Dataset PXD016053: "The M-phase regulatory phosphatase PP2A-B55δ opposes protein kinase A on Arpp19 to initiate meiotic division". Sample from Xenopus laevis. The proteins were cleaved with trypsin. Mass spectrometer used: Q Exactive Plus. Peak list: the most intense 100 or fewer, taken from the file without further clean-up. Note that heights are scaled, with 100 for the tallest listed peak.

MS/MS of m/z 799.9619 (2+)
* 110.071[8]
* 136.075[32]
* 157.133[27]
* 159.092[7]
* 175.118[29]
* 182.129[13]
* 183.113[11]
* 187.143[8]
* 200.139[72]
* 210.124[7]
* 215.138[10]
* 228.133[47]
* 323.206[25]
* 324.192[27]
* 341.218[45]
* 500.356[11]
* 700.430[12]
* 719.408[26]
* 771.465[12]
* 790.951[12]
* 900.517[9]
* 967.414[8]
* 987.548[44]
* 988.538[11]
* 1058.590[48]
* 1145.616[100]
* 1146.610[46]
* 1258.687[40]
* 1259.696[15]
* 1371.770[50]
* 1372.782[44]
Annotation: 175.118 is y1 | 200.139 is a2 | 210.124 is b2-H2O | 228.133 is b2 | 323.206 is b3-H2O | 324.192 is b3-NH3 | 341.218 is b3 | 500.356 is y4 | 700.430 is y6 | 771.465 is y7 | 790.951 is p-H2O++ | 900.517 is y8 | 987.548 is y9 | 1058.590 is y10 | 1145.616 is y11 | 1146.610 is y11 isotope | 1258.687 is y12 | 1259.696 is y12 isotope | 1371.770 is y13 | 1372.782 is y13 isotope
Shortlist:
1) QVLLSASEAAEVILR - 0.99
PTMs: none
Calculated monoisotopic mass: 1597.9039 Da
Share of listed intensity explained: 81%
Backbone bonds with an ion: 10 of 14
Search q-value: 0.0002
Precursor neutral mass: 1597.909 Da